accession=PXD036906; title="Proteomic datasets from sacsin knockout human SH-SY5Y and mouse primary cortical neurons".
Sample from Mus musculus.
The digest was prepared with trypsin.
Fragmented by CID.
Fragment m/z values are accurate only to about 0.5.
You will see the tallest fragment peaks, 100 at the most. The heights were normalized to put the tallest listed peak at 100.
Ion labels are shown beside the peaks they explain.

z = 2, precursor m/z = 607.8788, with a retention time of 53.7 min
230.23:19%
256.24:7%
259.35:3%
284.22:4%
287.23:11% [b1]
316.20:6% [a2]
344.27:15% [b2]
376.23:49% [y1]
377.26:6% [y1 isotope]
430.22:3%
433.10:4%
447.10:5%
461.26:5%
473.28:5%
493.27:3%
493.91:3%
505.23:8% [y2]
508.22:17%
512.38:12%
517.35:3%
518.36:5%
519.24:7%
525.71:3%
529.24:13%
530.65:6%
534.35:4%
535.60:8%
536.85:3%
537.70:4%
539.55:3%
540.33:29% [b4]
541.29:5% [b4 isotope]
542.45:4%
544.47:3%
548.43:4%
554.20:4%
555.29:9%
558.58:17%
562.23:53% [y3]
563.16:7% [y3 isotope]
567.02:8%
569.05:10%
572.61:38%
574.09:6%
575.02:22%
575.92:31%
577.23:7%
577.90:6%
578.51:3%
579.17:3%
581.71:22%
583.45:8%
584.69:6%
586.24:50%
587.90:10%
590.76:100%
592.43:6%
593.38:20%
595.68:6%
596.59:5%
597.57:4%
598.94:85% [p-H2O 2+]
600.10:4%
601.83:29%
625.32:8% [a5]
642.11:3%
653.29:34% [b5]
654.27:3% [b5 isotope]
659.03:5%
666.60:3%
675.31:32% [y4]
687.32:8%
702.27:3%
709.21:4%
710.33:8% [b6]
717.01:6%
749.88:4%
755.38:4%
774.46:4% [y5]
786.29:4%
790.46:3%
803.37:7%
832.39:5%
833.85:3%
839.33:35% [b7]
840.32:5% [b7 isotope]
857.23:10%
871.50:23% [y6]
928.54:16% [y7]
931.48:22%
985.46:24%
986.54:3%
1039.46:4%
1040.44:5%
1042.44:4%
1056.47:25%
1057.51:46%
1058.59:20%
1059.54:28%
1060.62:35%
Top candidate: [TMT6plex]-GGPVLGEK[TMT6plex]
Probability correct: 99%
Mods: a TMT 6/10/11-plex tag on the N-terminus and a TMT 6/10/11-plex tag on K8
Chemical formula: C49[13C]8H97N11[15N]2O15
Monoisotopic mass: 1213.7436 Da
Precursor mass error: -0.5 ppm
Backbone bonds with an ion: 7 of 7
Source protein: Protein O-linked-mannose beta-1,2-N-acetylglucosaminyltransferase 1 (Pomgnt1, Q91X88)
Species: Mus musculus
Precursor neutral mass: 1213.743 Da
Stretches of unproven order: none